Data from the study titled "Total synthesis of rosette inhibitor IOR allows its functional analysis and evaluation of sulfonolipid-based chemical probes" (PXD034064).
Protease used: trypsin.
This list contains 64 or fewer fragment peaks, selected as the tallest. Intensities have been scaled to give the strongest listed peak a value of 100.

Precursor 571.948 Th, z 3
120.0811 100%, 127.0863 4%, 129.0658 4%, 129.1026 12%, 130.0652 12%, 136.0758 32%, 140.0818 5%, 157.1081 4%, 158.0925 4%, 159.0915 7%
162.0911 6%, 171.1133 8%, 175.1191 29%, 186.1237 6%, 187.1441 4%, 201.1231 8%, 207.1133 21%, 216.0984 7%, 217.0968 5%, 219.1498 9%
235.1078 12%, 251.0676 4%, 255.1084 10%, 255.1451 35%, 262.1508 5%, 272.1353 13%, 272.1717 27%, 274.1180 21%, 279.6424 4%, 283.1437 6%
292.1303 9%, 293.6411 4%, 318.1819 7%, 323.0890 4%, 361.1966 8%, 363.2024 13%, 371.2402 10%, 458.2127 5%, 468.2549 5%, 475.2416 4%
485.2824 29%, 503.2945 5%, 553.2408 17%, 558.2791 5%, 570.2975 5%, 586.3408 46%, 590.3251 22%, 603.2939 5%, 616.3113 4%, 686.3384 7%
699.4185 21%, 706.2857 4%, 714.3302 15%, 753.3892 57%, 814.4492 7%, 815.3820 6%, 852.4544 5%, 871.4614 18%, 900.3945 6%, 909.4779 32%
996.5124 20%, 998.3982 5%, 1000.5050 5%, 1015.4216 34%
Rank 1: DRWQQEGDITNVPR
Probability: 0.99
PTMs: none | Formula: C72H112N24O25 | Explained intensity: 35% | Bonds covered: 11 of 13 | Protein's organism: Echinicola pacifica | Neutral mass: 1712.822 Da | Residues whose order the peaks leave open: D1-R2, I9-T10
Explained peaks: 255.1451: y2-17 | 1015.4216: b8 | 485.2824: y4 | 175.1191: y1 | 272.1717: y2 | 699.4185: y6 | 871.4614: y8 | 714.3302: b5 | 272.1353: b2 | 371.2402: y3 | 255.1084: b2-17 | 686.3384: a5 | 814.4492: y7 | 159.0915: imm(W) | 900.3945: b7 | 186.1237: y3^2 | 998.3982: b8-17 | 1000.5050: y9 | 458.2127: b3 | 468.2549: y4-17 | 293.6411: b4^2 | 158.0925: y1-17 | 157.1081: y1-18